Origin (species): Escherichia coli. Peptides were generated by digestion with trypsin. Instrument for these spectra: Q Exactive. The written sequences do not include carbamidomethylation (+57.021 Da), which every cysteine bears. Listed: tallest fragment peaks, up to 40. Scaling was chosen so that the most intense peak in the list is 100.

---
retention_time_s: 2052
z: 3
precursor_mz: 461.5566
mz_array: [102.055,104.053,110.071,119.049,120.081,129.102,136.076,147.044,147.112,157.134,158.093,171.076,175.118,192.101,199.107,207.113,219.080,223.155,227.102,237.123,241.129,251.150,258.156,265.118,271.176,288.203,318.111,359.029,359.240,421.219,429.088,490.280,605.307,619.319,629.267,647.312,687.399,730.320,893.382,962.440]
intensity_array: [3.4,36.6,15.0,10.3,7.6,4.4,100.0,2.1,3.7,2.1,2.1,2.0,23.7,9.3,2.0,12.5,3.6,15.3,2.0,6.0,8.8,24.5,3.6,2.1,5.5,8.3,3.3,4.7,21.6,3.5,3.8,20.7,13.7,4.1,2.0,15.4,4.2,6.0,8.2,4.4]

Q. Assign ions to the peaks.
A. y1 at 175.118; y2 at 288.203; y3 at 359.240; y4 at 490.280; y5 at 605.307; y8 at 962.440; b2 at 265.118; b3 at 421.219; b5 at 647.312; b7 at 893.382; y1-NH3 at 158.093; y2-NH3 at 271.176; a2 at 237.123; a5 at 619.319; int PE-CO at 199.107; int PE at 227.102; int TR at 258.156; int DMA at 318.111; immonium E at 102.055; immonium M at 104.053; immonium Y at 136.076

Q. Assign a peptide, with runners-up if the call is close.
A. YTRPEMDMAIR
Match probability: 0.99

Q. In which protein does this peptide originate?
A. Probable phosphoribulokinase (prkB, P0AEX5), residues 47 to 57.

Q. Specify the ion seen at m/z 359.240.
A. m/z 359.240 is identified as y3, representing the last 3 residues (AIR), charge 1+.

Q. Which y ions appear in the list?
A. y1, y2, y3, y4, y5 and y8.

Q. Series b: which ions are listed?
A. b2, b3, b5 and b7.